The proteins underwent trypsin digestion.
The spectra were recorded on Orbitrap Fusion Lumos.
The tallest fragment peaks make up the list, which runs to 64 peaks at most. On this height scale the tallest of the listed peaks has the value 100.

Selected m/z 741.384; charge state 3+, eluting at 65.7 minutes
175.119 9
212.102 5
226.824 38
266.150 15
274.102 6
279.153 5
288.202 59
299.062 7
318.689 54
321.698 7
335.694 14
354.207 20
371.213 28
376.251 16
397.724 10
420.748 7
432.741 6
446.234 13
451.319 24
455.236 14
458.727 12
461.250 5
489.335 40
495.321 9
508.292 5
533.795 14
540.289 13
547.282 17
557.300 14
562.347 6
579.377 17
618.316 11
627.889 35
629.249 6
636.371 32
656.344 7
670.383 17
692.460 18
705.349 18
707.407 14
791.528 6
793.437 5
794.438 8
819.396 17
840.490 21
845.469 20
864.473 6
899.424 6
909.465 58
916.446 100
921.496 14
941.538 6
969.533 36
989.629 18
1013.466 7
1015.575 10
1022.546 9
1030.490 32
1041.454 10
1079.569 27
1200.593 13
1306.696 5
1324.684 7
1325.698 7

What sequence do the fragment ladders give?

For precursor m/z 741.384 and charge 3+: neutral mass 2221.130 Da.

Starting from water plus a proton (19.018), the y series reads from the C-terminus:
y1 175.119: +156.101 = R
y2 288.202: +113.083 = L/I
y? 547.282: +259.080 = a gap (could be M + Q, in either order)
y? 618.316: +71.034 = A
y? 705.349: +87.033 = S
y? 819.396: +114.047 = N
y? 916.446: +97.050 = P
y? 1030.490: +114.044 = N
y? 1200.593: +170.103 = a gap (could be A + V, or G + L/I, in either order)
Remaining mass between the last y ion and MH+: 1021.54 = a gap that this step does not resolve

b-ion series, N-terminus onward, starting at 1.007 (a proton):
b1 376.251: +375.244 = A with the terminal +304.21
b2 489.335: +113.084 = L/I
b3 636.371: +147.036 = M(+15.99)
b4 707.407: +71.036 = A
b5 794.438: +87.031 = S
b6 909.465: +115.027 = D
b7 1022.546: +113.081 = L/I
b8 1079.569: +57.023 = G
b10 1306.696: +227.127 = a gap (could be A + R, or L/I + N, or Q + V, in either order)

Across the two ladders, b 1079.569 to the complement of y 1030.490: 113.09 = L/I

What the steps support is [TMTpro]-ALM[Oxidation]ASDLGLNPNSA[259.080]LR; they leave the rest open. I and L are not distinguished.

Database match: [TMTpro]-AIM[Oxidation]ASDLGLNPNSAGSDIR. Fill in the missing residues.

259.080: GSD, 259.080 by calculation
Its calculated mass is 2221.133 Da, and the precursor gives 2221.130.

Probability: 99%
Ions assigned:
| m/z | ion |
|---|---|
| 175.119 | y1 |
| 212.102 | NP internal |
| 274.102 | ASD internal |
| 288.202 | y2 |
| 376.251 | b1 |
| 458.727 | y9^2 |
| 489.335 | b2 |
| 547.282 | y5 |
| 618.316 | y6 |
| 636.371 | b3 |
| 705.349 | y7 |
| 707.407 | b4 |
| 794.438 | b5 |
| 819.396 | y8 |
| 845.469 | b6-CH4SO |
| 899.424 | y9-NH3 |
| 909.465 | b6 |
| 916.446 | y9 |
| 1013.466 | y10-NH3 |
| 1015.575 | b8-CH4SO |
| 1022.546 | b7 |
| 1030.490 | y10 |
| 1079.569 | b8 |
| 1200.593 | y12 |
| 1306.696 | b10 |
Likely interfering peptide: [TMTpro]-HDLAVEPPAPTVLQK[TMTpro], 3+, precursor 741.77. Ions: y1 451.319, b2 557.300, y2 579.377, b3 670.383, y3 692.460, y4 791.528, b5 840.490, b6 969.533, y6 989.629